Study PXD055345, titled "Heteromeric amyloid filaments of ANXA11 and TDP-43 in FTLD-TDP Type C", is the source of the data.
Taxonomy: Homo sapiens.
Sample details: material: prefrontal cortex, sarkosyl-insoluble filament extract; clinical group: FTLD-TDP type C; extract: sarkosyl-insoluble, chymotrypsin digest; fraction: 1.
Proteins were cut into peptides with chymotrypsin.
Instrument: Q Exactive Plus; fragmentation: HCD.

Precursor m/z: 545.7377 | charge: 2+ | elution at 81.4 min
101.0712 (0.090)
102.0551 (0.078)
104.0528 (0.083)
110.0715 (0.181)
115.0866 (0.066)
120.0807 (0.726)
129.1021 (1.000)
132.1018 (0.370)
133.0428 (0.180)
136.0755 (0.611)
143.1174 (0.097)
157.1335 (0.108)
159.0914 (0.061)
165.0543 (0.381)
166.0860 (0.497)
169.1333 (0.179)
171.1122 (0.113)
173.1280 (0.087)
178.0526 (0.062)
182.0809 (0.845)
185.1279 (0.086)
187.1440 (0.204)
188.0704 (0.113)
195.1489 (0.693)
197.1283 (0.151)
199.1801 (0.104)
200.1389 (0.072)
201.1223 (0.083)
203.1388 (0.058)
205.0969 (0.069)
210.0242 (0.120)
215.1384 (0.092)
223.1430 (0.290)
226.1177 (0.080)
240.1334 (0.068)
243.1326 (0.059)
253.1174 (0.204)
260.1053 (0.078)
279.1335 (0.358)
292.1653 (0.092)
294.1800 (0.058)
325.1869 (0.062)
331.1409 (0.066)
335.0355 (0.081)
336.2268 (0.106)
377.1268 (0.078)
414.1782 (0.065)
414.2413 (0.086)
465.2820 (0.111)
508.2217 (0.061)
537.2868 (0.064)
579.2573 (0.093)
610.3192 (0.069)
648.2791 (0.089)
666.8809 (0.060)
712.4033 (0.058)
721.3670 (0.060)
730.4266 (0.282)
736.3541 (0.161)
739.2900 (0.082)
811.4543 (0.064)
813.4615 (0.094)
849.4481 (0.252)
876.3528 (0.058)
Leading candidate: FSC(+57.02)IAC(+57.02)VAY
ID confidence: 99%
PTMs: carbamidomethylation on C3 and carbamidomethylation on C6
Elemental formula: C48H71N11O14S2
Theoretical neutral mass: 1089.4623 Da
Precursor mass error: -1.4 ppm
Explained intensity: 26%
Cleavages seen: 5 of 8
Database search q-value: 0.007
Source protein: Myeloid-associated differentiation marker (MYADM, Q96S97)
Protein positions: 143-151
Species: Homo sapiens
Order taken from the database: F1-I4
Fragment ions: 182.0809 = y1, 120.0807 = immonium F, 136.0755 = immonium Y, 253.1174 = y2, 133.0428 = immonium C(cam), 579.2573 = b5, 739.2900 = b6, 377.1268 = b3-H2O, 331.1409 = int AC(+57.02)V, 508.2217 = b4